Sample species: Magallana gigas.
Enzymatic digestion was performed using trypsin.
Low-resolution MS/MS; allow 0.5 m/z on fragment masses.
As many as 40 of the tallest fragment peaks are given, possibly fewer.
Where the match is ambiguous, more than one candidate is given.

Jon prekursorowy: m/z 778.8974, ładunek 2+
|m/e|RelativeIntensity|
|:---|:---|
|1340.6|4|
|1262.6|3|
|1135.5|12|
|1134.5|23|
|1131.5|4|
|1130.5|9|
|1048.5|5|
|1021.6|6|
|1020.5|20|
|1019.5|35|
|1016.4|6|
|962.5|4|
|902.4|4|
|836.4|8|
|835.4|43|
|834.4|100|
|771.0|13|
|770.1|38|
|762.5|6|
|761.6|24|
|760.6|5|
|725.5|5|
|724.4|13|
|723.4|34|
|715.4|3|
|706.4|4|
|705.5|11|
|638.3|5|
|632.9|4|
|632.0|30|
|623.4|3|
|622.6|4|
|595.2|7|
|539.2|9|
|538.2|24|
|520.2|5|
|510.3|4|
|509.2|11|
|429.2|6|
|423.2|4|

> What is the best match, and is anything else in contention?
* FFKDGKPVEYGGGR	near certain

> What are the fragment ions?
509.2,y5
638.3,y6
834.4,y8
962.5,y9
1019.5,y10
1134.5,y11
1262.6,y12
632.0,y12^2+
705.5,y13^2+
423.2,b3
538.2,b4
595.2,b5
723.4,b6
1048.5,b9
520.2,b4-H2O
902.4,b8-NH3
770.1,prec-H2O^2+
539.2,b4 M+1
724.4,b6 M+1
835.4,y8 M+1
1020.5,y10 M+1
1135.5,y11 M+1